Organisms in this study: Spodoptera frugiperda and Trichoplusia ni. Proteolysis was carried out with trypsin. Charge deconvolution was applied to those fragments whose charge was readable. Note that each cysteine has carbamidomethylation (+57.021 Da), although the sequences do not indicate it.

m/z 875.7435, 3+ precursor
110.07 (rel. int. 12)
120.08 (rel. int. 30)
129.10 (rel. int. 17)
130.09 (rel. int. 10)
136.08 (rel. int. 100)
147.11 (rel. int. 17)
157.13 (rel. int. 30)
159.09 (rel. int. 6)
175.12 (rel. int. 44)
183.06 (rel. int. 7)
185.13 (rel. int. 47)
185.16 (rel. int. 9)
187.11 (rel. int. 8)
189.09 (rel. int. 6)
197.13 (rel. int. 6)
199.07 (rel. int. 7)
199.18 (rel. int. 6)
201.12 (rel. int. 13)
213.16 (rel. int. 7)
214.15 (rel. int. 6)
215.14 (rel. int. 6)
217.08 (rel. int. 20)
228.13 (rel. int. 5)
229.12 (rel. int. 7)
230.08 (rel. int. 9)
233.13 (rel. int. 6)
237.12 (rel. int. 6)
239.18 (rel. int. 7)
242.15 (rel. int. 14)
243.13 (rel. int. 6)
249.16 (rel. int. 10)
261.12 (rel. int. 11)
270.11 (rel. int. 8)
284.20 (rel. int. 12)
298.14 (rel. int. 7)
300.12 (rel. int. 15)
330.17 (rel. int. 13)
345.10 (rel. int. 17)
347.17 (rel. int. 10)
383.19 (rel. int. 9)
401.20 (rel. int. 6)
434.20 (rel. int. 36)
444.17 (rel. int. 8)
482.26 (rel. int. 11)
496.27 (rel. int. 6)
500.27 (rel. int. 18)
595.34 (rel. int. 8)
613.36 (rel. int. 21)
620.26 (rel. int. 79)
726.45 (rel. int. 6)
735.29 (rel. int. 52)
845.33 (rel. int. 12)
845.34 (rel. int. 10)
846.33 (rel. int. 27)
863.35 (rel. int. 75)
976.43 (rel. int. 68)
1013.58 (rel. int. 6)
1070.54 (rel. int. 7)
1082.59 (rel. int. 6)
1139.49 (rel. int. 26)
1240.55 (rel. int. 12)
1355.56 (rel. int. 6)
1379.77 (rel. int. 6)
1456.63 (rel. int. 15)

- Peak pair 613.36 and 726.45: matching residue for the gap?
  The spacing comes out at 113.09. That corresponds to leucine or isoleucine (L/I), residue mass 113.08.

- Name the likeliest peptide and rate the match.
  #1 ALVSELIDNDVTDTYIQDGESGDR [0.99]

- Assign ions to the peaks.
  immonium Y 136.08
a2 157.13
y1 175.12
b2 185.13
LV-CO internal 185.16
VS internal 187.11
SE-CO internal 189.09
SE-H2O internal 199.07
VT internal 201.12
LV internal 213.16
IQ-CO internal 214.15
EL-CO internal 215.14
SE internal 217.08
ID internal 229.12
DN internal 230.08
IQ internal 242.15
EL internal 243.13
b3 284.20
SEL internal 330.17
DND internal 345.10
y3 347.17
y4 434.20
DNDV internal 444.17
b5-H2O 482.26
b5 500.27
b6-H2O 595.34
b6 613.36
y6 620.26
b7 726.45
y7 735.29
y8-H2O 845.34
y8-NH3 846.33
y8 863.35
y9 976.43
b10 1070.54
y10 1139.49
y11 1240.55
y13 1456.63

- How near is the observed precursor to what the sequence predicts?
  Compared with the calculated m/z (875.7436), the error amounts to -0.1 ppm.

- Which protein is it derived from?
  SFRICE_011273 (SFRICE_011273, A0A2H1WG91, Spodoptera frugiperda), residues 22 to 45.